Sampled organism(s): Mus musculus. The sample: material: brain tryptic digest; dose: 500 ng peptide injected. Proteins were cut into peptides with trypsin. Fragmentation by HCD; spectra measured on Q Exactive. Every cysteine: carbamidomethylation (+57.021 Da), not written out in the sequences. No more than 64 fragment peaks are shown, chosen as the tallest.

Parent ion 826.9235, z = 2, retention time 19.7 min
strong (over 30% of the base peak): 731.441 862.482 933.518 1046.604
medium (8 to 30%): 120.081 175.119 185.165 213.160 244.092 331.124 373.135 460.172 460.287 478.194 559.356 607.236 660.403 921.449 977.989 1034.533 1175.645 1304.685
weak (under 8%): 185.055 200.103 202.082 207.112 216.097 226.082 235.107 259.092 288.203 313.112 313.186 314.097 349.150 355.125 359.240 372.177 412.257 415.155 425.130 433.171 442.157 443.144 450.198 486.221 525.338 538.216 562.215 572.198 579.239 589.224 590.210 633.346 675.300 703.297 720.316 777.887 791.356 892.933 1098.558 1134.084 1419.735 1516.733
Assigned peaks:
  175.12 y1+ +R
  288.20 y2+ +L
  359.24 y3+ +A
  460.29 y4+ +T
  559.36 y5+ +V
  660.40 y6+ +T
  731.44 y7+ +A
  862.48 y8+ +M
  933.52 y9+ +A
  1046.60 y10+ +I
  1175.65 y11+ +E
  1304.69 y12+ +E
  235.11 b2+ +FS
  349.15 b3+ +N
  478.19 b4+ +E
  607.24 b5+ +E
  720.32 b6+ +I
  791.36 b7+ +A
  589.22 b5-H2O+
  590.21 b5-NH3+
  703.30 b6-NH3+
  207.11 a2+
  450.20 a4+
  579.24 a5+
  202.08 SN internal
  216.10 NE-CO internal
  226.08 NE-H2O internal
  244.09 NE internal
  259.09 EE internal
  313.11 SNE-H2O internal
  331.12 SNE internal
  355.13 NEE-H2O internal
  372.18 EEI internal
  373.14 NEE internal
  486.22 NEEI internal
  120.08 F immonium
Peptide: FSNEEIAMATVTALR
Confidence: near certain
Modified residues: none
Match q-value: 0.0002
Neutral mass: 1651.832 Da